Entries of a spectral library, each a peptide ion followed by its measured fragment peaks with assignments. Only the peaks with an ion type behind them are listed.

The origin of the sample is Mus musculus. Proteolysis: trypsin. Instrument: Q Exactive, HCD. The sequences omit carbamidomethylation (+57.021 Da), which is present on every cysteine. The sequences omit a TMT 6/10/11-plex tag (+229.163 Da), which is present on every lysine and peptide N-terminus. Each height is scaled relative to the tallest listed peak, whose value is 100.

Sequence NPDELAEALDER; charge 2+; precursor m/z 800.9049
- m/z 102.055: 4 <imm. E>
- m/z 112.087: 4 <imm. R-NH3>
- m/z 158.092: 8 <y1-NH3>
- m/z 175.119: 45 <y1>
- m/z 201.087: 4 <int AE>
- m/z 230.170: 91 <intact tag>
- m/z 245.077: 5 <int DE>
- m/z 286.152: 6 <y2-H2O>
- m/z 287.135: 8 <y2-NH3>
- m/z 304.161: 100 <y2>
- m/z 316.218: 27 <a1>
- m/z 342.130: 5 <int PDE>
- m/z 344.213: 50 <b1>
- m/z 402.161: 3 <y3-NH3>
- m/z 455.213: 4 <int PDEL>
- m/z 556.292: 21 <b3>
- m/z 603.308: 10 <y5>
- m/z 657.339: 4 <a4>
- m/z 685.335: 20 <b4>
- m/z 798.419: 13 <b5>
- m/z 869.456: 8 <b6>
- m/z 916.469: 6 <y8>
- m/z 998.497: 7 <b7>
- m/z 1045.513: 8 <y9>
- m/z 1069.537: 7 <b8>
- m/z 1257.595: 14 <y11>
- m/z 1297.648: 6 <b10>
P(correct): 99%

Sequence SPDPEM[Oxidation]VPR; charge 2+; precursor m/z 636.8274
- m/z 102.055: 9 <imm. E>
- m/z 158.092: 7 <y1-NH3>
- m/z 175.119: 13 <y1>
- m/z 230.170: 58 <intact tag>
- m/z 255.145: 25 <y2-NH3>
- m/z 272.172: 14 <y2>
- m/z 289.207: 15 <a1>
- m/z 310.140: 8 <int PDP>
- m/z 317.202: 34 <b1>
- m/z 371.240: 4 <y3>
- m/z 454.278: 24 <y4-CH4SO>
- m/z 529.283: 98 <b3>
- m/z 604.828: 22 <p-CH4SO(2+)>
- m/z 680.373: 100 <y6-CH4SO>
- m/z 744.370: 13 <y6>
- m/z 755.379: 11 <b5>
- m/z 838.415: 6 <b6-CH4SO>
- m/z 892.455: 5 <y8-CH4SO>
P(correct): 99%